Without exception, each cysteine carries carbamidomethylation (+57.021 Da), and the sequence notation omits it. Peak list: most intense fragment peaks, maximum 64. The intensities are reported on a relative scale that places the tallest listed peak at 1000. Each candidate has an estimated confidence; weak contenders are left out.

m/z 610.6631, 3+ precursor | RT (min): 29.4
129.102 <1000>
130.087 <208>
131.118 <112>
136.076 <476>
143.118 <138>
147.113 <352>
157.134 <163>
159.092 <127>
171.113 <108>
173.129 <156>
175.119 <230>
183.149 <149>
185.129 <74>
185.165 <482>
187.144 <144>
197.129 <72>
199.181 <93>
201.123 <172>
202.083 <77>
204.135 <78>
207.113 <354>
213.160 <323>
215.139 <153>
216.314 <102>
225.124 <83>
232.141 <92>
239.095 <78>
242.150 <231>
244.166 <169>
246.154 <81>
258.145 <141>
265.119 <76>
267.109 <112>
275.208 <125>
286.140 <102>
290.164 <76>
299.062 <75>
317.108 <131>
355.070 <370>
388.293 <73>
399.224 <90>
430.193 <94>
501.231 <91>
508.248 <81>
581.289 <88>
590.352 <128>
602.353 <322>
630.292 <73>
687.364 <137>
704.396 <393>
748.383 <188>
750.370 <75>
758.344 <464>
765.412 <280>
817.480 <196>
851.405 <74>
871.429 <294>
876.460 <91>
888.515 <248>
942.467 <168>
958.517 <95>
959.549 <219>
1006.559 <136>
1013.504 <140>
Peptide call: KWADEAGLAAINSDIKK (99%)
Mods: none | Molecular formula: C81H132N22O26 | Monoisotopic mass: 1828.9683 Da | Mass error: -0.5 ppm | Share of listed intensity explained: 42% | Bonds covered: 10 of 16 | Taxon: Echinococcus multilocularis
Peak assignments:
129.102 <1000> <y1-H2O>
130.087 <208> <y1-NH3>
131.118 <112> <?>
136.076 <476> <?>
143.118 <138> <?>
147.113 <352> <y1>
157.134 <163> <?>
159.092 <127> <Imm-W>
171.113 <108> <?>
173.129 <156> <?>
175.119 <230> <?>
183.149 <149> <?>
185.129 <74> <?>
185.165 <482> <?>
187.144 <144> <?>
197.129 <72> <?>
199.181 <93> <?>
201.123 <172> <?>
202.083 <77> <?>
204.135 <78> <?>
207.113 <354> <?>
213.160 <323> <?>
215.139 <153> <?>
216.314 <102> <?>
225.124 <83> <?>
232.141 <92> <?>
239.095 <78> <?>
242.150 <231> <internal AGL>
244.166 <169> <?>
246.154 <81> <?>
258.145 <141> <?>
265.119 <76> <?>
267.109 <112> <?>
275.208 <125> <y2>
286.140 <102> <?>
290.164 <76> <?>
299.062 <75> <?>
317.108 <131> <internal NSD>
355.070 <370> <?>
388.293 <73> <y3>
399.224 <90> <?>
430.193 <94> <internal INSD>
501.231 <91> <?>
508.248 <81> <?>
581.289 <88> <?>
590.352 <128> <y5>
602.353 <322> <?>
630.292 <73> <b5>
687.364 <137> <y6-NH3>
704.396 <393> <y6>
748.383 <188> <?>
750.370 <75> <?>
758.344 <464> <b7>
765.412 <280> <?>
817.480 <196> <y7>
851.405 <74> <?>
871.429 <294> <b8>
876.460 <91> <?>
888.515 <248> <y8>
942.467 <168> <b9>
958.517 <95> <?>
959.549 <219> <y9>
1006.559 <136> <?>
1013.504 <140> <b10>

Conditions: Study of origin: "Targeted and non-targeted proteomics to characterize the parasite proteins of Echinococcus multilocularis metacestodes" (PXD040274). Derived from Echinococcus multilocularis. Recorded for this sample: material: metacestode vesicle tissue; method: nanoLC C18, Q Exactive, data-dependent label-free. The peptides come from proteins digested with trypsin. Spectra were acquired by HCD fragmentation.